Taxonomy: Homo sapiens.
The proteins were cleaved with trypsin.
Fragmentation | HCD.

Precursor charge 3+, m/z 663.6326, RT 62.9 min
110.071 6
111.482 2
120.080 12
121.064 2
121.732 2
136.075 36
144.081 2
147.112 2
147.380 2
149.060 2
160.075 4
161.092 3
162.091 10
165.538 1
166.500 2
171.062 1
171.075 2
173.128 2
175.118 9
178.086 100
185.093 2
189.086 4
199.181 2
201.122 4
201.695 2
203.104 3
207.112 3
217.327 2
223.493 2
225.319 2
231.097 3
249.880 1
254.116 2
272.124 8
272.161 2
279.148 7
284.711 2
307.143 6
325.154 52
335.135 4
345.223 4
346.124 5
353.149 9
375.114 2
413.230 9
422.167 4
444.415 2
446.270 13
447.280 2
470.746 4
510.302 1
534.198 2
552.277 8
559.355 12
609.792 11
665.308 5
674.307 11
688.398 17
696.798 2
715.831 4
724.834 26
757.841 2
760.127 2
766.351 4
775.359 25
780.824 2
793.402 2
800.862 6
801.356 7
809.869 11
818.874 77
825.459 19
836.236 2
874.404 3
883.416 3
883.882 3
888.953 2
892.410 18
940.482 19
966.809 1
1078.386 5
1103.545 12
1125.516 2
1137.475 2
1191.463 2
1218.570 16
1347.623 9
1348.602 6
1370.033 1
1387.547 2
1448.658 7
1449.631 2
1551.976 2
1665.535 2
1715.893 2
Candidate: [Acetyl]-YFSTTEDYDHEITGLR - 0.99
Modifications: acetylation on the N-terminus; Monoisotopic mass: 1987.8800 Da; Protein: Pancreatic adenocarcinoma up-regulated factor (ZG16B, Q96DA0); Location: 27-42
Fragment assignments: immonium H 110.071, immonium F 120.080, immonium Y 136.075, internal ST-CO 161.092, internal ST-H2O 171.075, y1 175.118, a1 178.086, internal TT-H2O 185.093, internal ST 189.086, internal TT 203.104, internal TE 231.097, internal ITG 272.161, a2 325.154, b2-H2O 335.135, y3 345.223, internal TED 346.124, b2 353.149, y7(2+) 413.230, b3-H2O 422.167, y4 446.270, y8(2+) 470.746, y9(2+) 552.277, y5 559.355, y10(2+) 609.792, y11-H2O(2+) 665.308, y11(2+) 674.307, y6 688.398, y12-H2O(2+) 715.831, y12(2+) 724.834, y13-H2O(2+) 766.351, y13(2+) 775.359, y14-H2O(2+) 809.869, y14(2+) 818.874, y7 825.459, y15(2+) 892.410, y8 940.482, y9 1103.545, y10 1218.570, y11 1347.623, y12 1448.658